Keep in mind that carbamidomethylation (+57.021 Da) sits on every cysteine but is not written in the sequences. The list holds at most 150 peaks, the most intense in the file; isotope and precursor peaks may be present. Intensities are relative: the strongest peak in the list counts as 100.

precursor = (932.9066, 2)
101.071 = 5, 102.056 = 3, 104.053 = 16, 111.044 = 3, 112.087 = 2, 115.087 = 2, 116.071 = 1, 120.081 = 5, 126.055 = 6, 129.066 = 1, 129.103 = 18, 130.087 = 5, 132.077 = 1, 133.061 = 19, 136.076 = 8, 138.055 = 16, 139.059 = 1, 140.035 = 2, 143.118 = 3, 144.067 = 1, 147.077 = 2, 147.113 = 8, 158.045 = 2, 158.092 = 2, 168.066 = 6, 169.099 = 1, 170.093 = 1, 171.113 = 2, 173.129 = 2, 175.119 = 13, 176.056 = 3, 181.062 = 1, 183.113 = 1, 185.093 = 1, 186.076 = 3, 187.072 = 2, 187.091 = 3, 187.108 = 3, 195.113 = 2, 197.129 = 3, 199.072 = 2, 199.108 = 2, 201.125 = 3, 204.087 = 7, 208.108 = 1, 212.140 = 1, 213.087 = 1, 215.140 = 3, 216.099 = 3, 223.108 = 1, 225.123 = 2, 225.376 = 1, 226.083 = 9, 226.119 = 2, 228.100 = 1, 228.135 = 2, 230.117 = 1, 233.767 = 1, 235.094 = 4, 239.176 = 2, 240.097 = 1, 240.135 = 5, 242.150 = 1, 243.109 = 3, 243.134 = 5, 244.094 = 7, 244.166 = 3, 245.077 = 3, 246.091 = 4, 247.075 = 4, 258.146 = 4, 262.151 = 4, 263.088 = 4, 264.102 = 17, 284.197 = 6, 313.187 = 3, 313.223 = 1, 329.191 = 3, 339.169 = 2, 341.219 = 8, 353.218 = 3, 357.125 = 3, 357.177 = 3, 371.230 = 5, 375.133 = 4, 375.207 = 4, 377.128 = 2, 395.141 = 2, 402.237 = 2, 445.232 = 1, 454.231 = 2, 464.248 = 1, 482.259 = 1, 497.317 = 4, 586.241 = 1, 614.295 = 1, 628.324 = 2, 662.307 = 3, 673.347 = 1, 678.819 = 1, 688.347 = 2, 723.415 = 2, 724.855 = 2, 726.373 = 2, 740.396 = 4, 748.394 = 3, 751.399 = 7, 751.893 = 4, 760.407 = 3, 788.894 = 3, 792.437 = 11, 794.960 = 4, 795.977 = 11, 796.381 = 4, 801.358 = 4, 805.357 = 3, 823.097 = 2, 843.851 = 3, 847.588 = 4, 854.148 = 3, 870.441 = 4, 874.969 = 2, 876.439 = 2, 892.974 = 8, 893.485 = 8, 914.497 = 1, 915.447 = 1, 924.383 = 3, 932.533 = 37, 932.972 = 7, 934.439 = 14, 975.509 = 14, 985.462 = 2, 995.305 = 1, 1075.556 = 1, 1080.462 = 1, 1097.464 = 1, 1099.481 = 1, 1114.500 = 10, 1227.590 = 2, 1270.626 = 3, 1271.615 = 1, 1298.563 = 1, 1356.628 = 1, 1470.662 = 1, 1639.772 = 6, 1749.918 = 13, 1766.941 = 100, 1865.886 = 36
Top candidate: KELQENQDEIENMMN, 99%
Precursor mass error: +0.4 ppm
Share of listed intensity explained: 16%
Bonds covered: 10 of 14
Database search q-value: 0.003
Specificity: one end was not made by the enzyme
Order not fixed by the main ion series: K1-E2, Q4-Q7
Ion assignments: 101.071: imm Q, 102.056: imm E, 104.053: imm M, 133.061: y1, 240.135: b2-18, 246.091: y2-18, 247.075: y2-17, 258.146: b2, 264.102: y2, 353.218: b3-18, 371.230: b3, 395.141: y3, 482.259: b4-17, 614.295: b10^2, 678.819: b11^2, 801.358: b13^2, 870.441: b7, 985.462: b8, 1114.500: b9, 1227.590: b10, 1356.628: b11, 1470.662: b12

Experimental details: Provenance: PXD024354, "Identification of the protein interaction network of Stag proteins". This sample is of Homo sapiens origin. Conditions of this sample: strain: HCT116 RAD21-mAID-mClover OsTIR1; material: chromatin-bound protein immunoprecipitate. The digestion used trypsin. The mass spectrometer was Q Exactive. Note that fragments of known charge are reported as if singly charged.